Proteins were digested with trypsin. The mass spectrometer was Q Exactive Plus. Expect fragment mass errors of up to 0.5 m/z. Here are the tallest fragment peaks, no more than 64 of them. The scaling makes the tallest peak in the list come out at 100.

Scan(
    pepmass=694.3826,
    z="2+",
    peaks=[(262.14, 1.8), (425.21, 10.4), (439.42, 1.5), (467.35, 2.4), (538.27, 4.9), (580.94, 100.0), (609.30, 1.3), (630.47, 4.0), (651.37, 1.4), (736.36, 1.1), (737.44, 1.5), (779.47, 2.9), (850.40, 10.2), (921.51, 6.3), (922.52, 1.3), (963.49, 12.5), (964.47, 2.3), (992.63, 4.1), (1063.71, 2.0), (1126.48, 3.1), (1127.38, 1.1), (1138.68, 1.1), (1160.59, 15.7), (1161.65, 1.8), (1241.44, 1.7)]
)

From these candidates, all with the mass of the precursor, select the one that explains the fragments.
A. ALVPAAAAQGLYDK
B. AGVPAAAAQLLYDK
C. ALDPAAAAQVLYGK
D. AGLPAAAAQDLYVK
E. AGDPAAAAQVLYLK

(B)
b and y ions with a match: 7 for A, 18 for B, 2 for C, 2 for D and 2 for E.

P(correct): 99%
Fragment annotation:
262.14,y2
425.21,y3
651.37,y5
779.47,y6
921.51,y8
992.63,y9
1063.71,y10
1160.59,y11
580.94,y11^2+
630.47,y12^2+
467.35,b6
609.30,b8
737.44,b9
963.49,b11
1126.48,b12
850.40,y7 or b10
922.52,y8 isotope
964.47,b11 isotope
1127.38,b12 isotope
1161.65,y11 isotope